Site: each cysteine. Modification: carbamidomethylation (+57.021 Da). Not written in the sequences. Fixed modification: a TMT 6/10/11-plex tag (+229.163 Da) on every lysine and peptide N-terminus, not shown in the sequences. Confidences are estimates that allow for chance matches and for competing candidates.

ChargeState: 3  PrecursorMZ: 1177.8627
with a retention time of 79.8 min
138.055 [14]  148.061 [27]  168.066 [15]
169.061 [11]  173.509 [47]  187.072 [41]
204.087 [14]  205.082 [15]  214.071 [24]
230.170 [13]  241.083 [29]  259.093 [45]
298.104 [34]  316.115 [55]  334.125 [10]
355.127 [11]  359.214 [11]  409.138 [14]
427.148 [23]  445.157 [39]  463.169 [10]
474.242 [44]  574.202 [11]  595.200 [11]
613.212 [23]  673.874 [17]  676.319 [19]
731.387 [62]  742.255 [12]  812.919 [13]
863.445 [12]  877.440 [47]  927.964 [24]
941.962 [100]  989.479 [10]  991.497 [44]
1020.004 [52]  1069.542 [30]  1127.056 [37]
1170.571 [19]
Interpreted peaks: 148.061 -> y1 | 334.125 -> y3 | 463.169 -> y4 | 359.214 -> b1 | 474.242 -> b2 | 676.319 -> b4 | 989.479 -> b7 | 673.874 -> b8^2 | 731.387 -> b9^2 | 812.919 -> b10^2 | 877.440 -> b11^2 | 941.962 -> b12^2 | 991.497 -> b13^2 | 1020.004 -> b14^2 | 1069.542 -> b15^2 | 1127.056 -> b16^2 | 1170.571 -> b17^2 | 259.093 -> y2-18 | 316.115 -> y3-18 | 445.157 -> y4-18 | 574.202 -> y5-18 | 169.061 -> internal EG-18 | 187.072 -> internal EG | 230.170 -> tag ion
Best hit: EDMAALEKDYEEVGVDSVEGEGEEEGEE
Confidence: 0.99
Mass error: +0.1 ppm; Intensity explained: 71%; Bonds covered: 17 of 27; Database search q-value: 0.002; Peptide ends: one end was not made by the enzyme; Stretches of unproven order: M3-A4, A5-E7, V18-E24, G26-E27

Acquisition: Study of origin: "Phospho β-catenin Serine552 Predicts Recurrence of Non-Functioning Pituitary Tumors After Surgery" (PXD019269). Sampled organism(s): Homo sapiens. Recorded for this sample: material: pituitary tumour tissue; clinical group: non-functioning pituitary tumour; extract: TiO2 phosphopeptide enrichment; tmt channels: non-invasive/non-recurrent (126), invasive (127, 129), recurrent (130); fraction: bRPLC fraction 5. Proteolytic enzyme: trypsin. Fragmentation: HCD; instrument: LTQ Orbitrap.